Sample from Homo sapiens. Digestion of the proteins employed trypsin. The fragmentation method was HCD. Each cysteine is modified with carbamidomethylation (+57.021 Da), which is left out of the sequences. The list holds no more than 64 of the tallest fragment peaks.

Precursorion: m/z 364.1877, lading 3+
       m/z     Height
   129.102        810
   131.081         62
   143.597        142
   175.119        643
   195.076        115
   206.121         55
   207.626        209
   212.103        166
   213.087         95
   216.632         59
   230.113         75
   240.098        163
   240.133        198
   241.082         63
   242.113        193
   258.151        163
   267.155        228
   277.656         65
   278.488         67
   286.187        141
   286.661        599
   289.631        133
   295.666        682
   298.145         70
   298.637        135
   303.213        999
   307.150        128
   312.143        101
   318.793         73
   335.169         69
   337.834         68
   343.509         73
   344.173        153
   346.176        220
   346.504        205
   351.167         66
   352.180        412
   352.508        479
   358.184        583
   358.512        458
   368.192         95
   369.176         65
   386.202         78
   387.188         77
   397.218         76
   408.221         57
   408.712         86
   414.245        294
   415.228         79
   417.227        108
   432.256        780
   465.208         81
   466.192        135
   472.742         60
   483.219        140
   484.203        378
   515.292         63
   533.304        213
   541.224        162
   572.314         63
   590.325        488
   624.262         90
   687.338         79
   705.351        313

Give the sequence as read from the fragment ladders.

Converting the precursor at m/z 364.1877 (3+) to neutral mass gives 1089.541 Da.

y series from the C-terminal end, starting value H2O + H+ (19.018):
y1 175.119: +156.101 = R
y2 303.213: +128.094 = K
y3 432.256: +129.043 = E
y4 533.304: +101.048 = T
y5 590.325: +57.021 = G
y6 705.351: +115.026 = D
Subtract the last y ion from the whole peptide (MH+): 385.20 = an unassigned stretch

The steps fix {385.20}DGTEKR, where a mass stands for residues that they leave open.

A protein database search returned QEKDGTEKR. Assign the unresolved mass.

- QEK: calculated 385.196, observed 385.20
Total: 1089.541 Da calculated, 1089.541 Da from the precursor.

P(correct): 0.99
Fragment ions: [(143.60, "y2-NH3²⁺"), (175.12, "y1"), (207.63, "y3-H2O²⁺"), (216.63, "y3²⁺"), (230.11, "a2"), (240.10, "b2-H2O"), (241.08, "b2-NH3"), (242.11, "b4-H2O²⁺"), (258.15, "y4-H2O²⁺"), (267.16, "y4²⁺"), (278.49, "y7³⁺"), (286.19, "y2-NH3"), (286.66, "y5-H2O²⁺"), (295.67, "y5²⁺"), (303.21, "y2"), (344.17, "y6-H2O²⁺"), (358.18, "precursor-H2O³⁺"), (358.51, "precursor-NH3³⁺"), (368.19, "b3-H2O"), (369.18, "b3-NH3"), (386.20, "b3"), (408.22, "y7-H2O²⁺"), (408.71, "y7-NH3²⁺"), (414.25, "y3-H2O"), (415.23, "y3-NH3"), (417.23, "y7²⁺"), (432.26, "y3"), (472.74, "y8-H2O²⁺"), (483.22, "b4-H2O"), (484.20, "b4-NH3"), (515.29, "y4-H2O"), (533.30, "y4"), (541.22, "b5-NH3"), (572.31, "y5-H2O"), (590.33, "y5"), (687.34, "y6-H2O"), (705.35, "y6")]